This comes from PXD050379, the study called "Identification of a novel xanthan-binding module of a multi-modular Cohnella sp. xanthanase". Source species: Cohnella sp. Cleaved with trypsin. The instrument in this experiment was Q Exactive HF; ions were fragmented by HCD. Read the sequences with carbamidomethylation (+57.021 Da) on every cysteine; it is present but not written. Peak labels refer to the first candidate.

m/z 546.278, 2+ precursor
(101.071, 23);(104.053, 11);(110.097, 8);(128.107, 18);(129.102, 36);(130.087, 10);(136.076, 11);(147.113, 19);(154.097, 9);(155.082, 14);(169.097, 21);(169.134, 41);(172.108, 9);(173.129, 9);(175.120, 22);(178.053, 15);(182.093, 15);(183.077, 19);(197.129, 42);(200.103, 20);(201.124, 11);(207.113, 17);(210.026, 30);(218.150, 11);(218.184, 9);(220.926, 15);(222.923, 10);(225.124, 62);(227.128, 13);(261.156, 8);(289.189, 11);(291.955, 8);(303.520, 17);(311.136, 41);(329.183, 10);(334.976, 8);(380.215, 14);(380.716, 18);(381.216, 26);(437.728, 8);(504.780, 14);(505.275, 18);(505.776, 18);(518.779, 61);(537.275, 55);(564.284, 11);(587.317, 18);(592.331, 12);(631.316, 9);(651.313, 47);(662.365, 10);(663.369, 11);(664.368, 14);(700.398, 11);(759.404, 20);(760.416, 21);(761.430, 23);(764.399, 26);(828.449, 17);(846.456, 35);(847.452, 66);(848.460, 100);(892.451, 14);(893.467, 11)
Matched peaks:
175.120,y1 +R
564.284,y4 +EM[+15.9949]L
651.313,y5 +S
764.399,y6 +L
892.451,y7 +Q
200.103,b2 +QA
587.317,y5-CH4SO
700.398,y6-CH4SO
437.728,y7-H2O++
182.093,b2-H2O
183.077,b2-NH3
311.136,b3-NH3
101.071,a1
172.108,a2
537.275,precursor-H2O++
329.183,internal-QLS
104.053,imm(M)
Potential peptides:
  QAQLSEM[+15.9949]LR (prob. 90%)
Modifications: oxidation on M7 | Chemical formula: C44H78N14O16S | Monoisotopic mass: 1090.5441 Da | Matched intensity: 26% | Bond coverage: 5 of 8 | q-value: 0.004 | Precursor neutral mass: 1090.541 Da | Order not shown by the fragments: Q1-A2, E6-L8